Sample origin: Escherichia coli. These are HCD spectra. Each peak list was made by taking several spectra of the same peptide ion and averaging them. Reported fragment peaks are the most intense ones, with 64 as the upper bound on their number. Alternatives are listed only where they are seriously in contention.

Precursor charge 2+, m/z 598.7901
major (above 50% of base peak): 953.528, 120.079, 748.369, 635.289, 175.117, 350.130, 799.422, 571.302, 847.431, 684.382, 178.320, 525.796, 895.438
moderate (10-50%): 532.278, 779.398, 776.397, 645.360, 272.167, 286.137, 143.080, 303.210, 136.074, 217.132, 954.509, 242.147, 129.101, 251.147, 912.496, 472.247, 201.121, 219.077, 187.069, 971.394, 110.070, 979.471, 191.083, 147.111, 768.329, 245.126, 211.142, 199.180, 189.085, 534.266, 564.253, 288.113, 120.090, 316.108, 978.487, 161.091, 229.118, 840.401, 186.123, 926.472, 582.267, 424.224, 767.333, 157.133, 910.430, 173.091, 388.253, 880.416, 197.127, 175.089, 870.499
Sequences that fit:
1. SDFVLAM[+15.9949]GQGR (near certain)
Source protein: Trigger factor (tig, P0A850)
Residues: 183-193
Protein's organism: Escherichia coli
What each peak is: imm. F = 120.079; y1 = 175.117; b3 = 350.130; y8(2+) = 424.224; y5 = 564.253; y6 = 635.289; y7 = 748.369; y8 = 847.431